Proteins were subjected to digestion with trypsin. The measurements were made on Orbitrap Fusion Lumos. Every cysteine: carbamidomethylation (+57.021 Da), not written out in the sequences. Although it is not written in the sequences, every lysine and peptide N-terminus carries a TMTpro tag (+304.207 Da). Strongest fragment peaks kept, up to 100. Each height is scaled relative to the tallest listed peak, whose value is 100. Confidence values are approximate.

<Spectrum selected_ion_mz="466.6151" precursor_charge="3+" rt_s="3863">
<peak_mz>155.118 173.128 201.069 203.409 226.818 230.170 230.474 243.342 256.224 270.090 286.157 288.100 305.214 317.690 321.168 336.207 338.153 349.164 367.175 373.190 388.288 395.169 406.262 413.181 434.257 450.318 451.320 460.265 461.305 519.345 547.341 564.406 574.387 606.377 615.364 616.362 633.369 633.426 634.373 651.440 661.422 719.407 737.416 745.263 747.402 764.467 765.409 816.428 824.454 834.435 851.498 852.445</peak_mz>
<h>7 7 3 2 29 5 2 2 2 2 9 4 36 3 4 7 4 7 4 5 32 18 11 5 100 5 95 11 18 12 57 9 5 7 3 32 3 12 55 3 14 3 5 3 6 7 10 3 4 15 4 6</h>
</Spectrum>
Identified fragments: y1 +K 451.320, y2 +I 564.406, y3 +S[Dehydrated] 633.426, y4 +M 764.467, y5 +S 851.498, b1 +E 434.257, b2 +I 547.341, b3 +S 634.373, b4 +M 765.409, b5 +S[Dehydrated] 834.435, b3-H2O 616.362, b4-H2O 747.402, b5-H2O 816.428, a1 406.262, a2 519.345, a3 606.377, a4 737.416, int MS[Dehydrated] 201.069, int SMS[Dehydrated]-H2O 270.090, int SMS[Dehydrated] 288.100, intact tag 305.214
ID: EISMS[Dehydrated]IK [0.90]
PTMs: dehydration on S5 | Formula: C50[13C]14H110N10[15N]4O17S | Matched intensity: 68% | Order not fixed by the main ion series: none